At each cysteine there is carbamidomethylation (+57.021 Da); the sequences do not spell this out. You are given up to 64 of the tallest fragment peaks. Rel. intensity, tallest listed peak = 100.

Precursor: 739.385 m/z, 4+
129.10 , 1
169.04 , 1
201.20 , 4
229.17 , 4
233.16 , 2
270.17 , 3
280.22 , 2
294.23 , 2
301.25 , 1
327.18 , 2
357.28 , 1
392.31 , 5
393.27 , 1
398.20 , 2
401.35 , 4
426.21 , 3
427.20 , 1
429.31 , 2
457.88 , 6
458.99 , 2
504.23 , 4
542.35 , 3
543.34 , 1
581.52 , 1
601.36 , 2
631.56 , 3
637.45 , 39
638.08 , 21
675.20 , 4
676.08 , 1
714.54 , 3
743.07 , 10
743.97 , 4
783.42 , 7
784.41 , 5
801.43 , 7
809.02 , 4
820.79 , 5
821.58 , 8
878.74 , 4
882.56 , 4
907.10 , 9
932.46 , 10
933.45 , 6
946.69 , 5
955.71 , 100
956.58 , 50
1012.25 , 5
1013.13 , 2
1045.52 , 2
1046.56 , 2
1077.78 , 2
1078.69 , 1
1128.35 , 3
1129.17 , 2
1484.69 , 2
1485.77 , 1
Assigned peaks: y2 at 294.23, y12++ at 714.54, y13++ at 743.07, y16++ at 878.74, y17++ at 907.10, y18++ at 955.71, y18+++ at 637.45, y19++ at 1012.25, y19+++ at 675.20, y21++ at 1128.35, b2 at 229.17, b5 at 504.23, b8 at 801.43, b9 at 932.46, b10 at 1045.52, a2 at 201.20, b9 isotope at 933.45, b10 isotope at 1046.56
Ranking: {"VEGAFPVTMLPGDGVGPELMHAVKEVFK": "almost certain"}
Modified residues: none
Matched intensity: 56%
Bond coverage: 11 of 27
Organism: Mus musculus
Neutral mass: 2953.511 Da
Residues the ladder does not order: V1-E2, G3-F5, P6-V7, D13-V15, P17-V26, F27-K28

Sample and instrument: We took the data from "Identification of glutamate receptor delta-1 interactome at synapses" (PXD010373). The sample originates from Mus musculus. Digest: trypsin. The fragmentation method was HCD, and the measurements were made on Orbitrap Fusion Lumos. Fragment tolerance: 0.5 m/z.